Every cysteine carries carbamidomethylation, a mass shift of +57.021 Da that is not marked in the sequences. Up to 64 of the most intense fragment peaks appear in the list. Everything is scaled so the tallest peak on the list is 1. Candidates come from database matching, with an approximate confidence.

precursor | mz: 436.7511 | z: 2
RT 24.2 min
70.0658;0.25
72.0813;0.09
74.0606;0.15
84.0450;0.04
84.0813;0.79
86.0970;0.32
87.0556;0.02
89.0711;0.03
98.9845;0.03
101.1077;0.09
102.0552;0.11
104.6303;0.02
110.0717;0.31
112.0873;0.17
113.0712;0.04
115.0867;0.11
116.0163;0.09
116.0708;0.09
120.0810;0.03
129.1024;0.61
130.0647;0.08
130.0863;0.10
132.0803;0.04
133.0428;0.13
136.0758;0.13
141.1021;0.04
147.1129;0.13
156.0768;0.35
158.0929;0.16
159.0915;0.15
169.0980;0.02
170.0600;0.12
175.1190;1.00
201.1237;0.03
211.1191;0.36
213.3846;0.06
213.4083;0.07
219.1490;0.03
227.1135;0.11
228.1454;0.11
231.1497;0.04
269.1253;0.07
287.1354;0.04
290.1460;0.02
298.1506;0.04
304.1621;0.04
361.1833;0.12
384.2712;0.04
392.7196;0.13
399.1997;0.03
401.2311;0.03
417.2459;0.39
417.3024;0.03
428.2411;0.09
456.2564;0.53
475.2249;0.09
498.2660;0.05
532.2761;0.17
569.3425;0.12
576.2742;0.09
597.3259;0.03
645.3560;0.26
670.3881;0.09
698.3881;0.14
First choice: ARLDIER
Match confidence: firm, 99%
Modifications: none
Precursor mass error: +0.1 ppm
Share of listed intensity explained: 46%
Cleavages seen: 6 of 6
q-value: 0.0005
Measured neutral mass: 871.488 Da
Annotation:
70.0658;0.25 (n/a)
72.0813;0.09 (n/a)
74.0606;0.15 (n/a)
84.0450;0.04 (imm(E-H2O))
84.0813;0.79 (n/a)
86.0970;0.32 (imm(L/I))
87.0556;0.02 (n/a)
89.0711;0.03 (n/a)
98.9845;0.03 (n/a)
101.1077;0.09 (n/a)
102.0552;0.11 (imm(E))
104.6303;0.02 (n/a)
110.0717;0.31 (n/a)
112.0873;0.17 (imm(R-NH3))
113.0712;0.04 (n/a)
115.0867;0.11 (n/a)
116.0163;0.09 (n/a)
116.0708;0.09 (n/a)
120.0810;0.03 (n/a)
129.1024;0.61 (n/a)
130.0647;0.08 (n/a)
130.0863;0.10 (n/a)
132.0803;0.04 (n/a)
133.0428;0.13 (n/a)
136.0758;0.13 (n/a)
141.1021;0.04 (n/a)
147.1129;0.13 (n/a)
156.0768;0.35 (n/a)
158.0929;0.16 (y(1)-NH3)
159.0915;0.15 (n/a)
169.0980;0.02 (n/a)
170.0600;0.12 (n/a)
175.1190;1.00 (y(1))
201.1237;0.03 (n/a)
211.1191;0.36 (b(2)-NH3)
213.3846;0.06 (n/a)
213.4083;0.07 (n/a)
219.1490;0.03 (n/a)
227.1135;0.11 (n/a)
228.1454;0.11 (b(2))
231.1497;0.04 (n/a)
269.1253;0.07 (n/a)
287.1354;0.04 (y(2)-NH3)
290.1460;0.02 (n/a)
298.1506;0.04 (n/a)
304.1621;0.04 (y(2))
361.1833;0.12 (n/a)
384.2712;0.04 (n/a)
392.7196;0.13 (y(6)-NH3++)
399.1997;0.03 (n/a)
401.2311;0.03 (y(6)++)
417.2459;0.39 (y(3))
417.3024;0.03 (n/a)
428.2411;0.09 (precursor-NH3++)
456.2564;0.53 (b(4))
475.2249;0.09 (n/a)
498.2660;0.05 (n/a)
532.2761;0.17 (y(4))
569.3425;0.12 (b(5))
576.2742;0.09 (n/a)
597.3259;0.03 (n/a)
645.3560;0.26 (y(5))
670.3881;0.09 (a(6))
698.3881;0.14 (b(6))

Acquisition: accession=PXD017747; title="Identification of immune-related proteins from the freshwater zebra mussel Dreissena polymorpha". Source species: Dreissena polymorpha. Digestion: trypsin. Analysis was carried out on Q Exactive HF.